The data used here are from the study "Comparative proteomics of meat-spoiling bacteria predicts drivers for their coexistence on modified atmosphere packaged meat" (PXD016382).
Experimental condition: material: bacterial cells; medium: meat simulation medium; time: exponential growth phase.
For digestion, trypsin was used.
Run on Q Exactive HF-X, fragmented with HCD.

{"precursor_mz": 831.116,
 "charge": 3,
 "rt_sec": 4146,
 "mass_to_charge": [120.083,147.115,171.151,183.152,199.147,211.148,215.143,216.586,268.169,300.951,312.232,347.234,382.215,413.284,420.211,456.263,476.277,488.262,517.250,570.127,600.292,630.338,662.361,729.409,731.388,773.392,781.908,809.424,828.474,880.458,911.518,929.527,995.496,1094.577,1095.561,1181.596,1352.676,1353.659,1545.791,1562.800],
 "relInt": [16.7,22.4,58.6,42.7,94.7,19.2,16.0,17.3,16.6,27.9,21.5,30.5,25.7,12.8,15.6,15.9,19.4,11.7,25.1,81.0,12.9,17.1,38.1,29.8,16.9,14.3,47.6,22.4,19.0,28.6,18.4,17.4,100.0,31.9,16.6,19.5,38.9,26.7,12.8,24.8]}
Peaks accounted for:
y1 +K: 147.12
y3 +SL: 347.23
y4 +E: 476.28
y5 +W: 662.36
y6 +F: 809.42
y7 +A: 880.46
y8 +D: 995.50
y9 +V: 1094.58
y10 +S: 1181.60
y12 +GN: 1352.68
y14 +PI: 1562.80
y14 2+: 781.91
b2 +VV: 199.15
b3 +I: 312.23
b4 +T: 413.28
b8: 729.41
b9 +V: 828.47
b10 +T: 929.53
y14-NH3: 1545.79
y14-NH3 2+: 773.39
b10-H2O: 911.52
a2: 171.15
PI-CO internal: 183.15
PI internal: 211.15
IT internal: 215.14
PIG internal: 268.17
PIGN internal: 382.22
Imm-F: 120.08
First choice: VVITGMGAVTPIGNSVDAFWESLK
Match probability: 99%
Modified residues: none
Theoretical neutral mass: 2490.2828 Da
Bond coverage: 16 of 23
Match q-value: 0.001
From protein: 3-oxoacyl-[acyl-carrier-protein] synthase 2 (fabF, A0A2R7ZZI3)
Location: 4-27
Organism: Carnobacterium divergens
Neutral mass: 2490.326 Da
Stretches of unproven order: G5-A8, P11-I12, G13-N14, S22-L23